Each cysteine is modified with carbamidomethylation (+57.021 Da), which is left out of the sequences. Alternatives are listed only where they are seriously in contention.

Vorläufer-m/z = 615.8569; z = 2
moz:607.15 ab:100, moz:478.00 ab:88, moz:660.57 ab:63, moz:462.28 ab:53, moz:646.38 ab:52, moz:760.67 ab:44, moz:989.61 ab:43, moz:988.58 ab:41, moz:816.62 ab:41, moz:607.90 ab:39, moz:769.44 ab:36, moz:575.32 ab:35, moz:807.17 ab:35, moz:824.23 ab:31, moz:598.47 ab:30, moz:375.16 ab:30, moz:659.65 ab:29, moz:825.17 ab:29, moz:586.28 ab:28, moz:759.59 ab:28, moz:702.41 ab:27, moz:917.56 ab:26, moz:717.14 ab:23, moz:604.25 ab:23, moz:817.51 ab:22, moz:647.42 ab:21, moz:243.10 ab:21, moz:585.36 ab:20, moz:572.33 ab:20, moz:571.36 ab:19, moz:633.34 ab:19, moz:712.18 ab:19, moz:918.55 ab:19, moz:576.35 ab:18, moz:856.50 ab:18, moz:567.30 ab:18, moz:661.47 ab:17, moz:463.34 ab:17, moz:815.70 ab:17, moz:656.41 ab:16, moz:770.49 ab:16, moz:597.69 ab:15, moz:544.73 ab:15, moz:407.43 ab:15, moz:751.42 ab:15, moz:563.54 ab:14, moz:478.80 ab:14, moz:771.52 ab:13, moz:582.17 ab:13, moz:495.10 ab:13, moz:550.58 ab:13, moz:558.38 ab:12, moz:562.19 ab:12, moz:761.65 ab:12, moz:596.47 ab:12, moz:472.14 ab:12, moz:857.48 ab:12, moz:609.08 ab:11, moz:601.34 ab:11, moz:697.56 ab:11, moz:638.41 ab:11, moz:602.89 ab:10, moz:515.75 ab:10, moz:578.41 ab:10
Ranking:
1) LEATGLALSSLR | 99%
Mods: none | Elemental formula: C53H95N15O18 | Calculated mass: 1229.6980 Da | Precursor mass error: +1.1 ppm | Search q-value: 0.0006 | Precursor neutral mass: 1229.699 Da | Cleavage: one end was not made by the enzyme | Order not fixed by the main ion series: L1-E2, S10-R12
Fragment ions:
mz,ion
243.10,b2
375.16,y3
462.28,y4
463.34,y4 iso1
472.14,b5
567.30,b6-18
575.32,y5
585.36,b6
607.15,precursor-18^2
638.41,b7-18
646.38,y6
647.42,y6 iso1
656.41,b7
751.42,b8-18
759.59,y7
769.44,b8
770.49,b8 iso1
816.62,y8
817.51,y8 iso1
856.50,b9
857.48,b9 iso1
917.56,y9
918.55,y9 iso1
988.58,y10

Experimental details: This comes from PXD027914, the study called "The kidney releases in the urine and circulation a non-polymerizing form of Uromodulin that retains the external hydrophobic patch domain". The sample under study is from Homo sapiens. Recorded for this sample: method: Orbitrap Fusion Lumos, trypsin digest, CID. The peptides result from digestion with trypsin. Fragmentation | CID. Fragment tolerance: 0.5 m/z.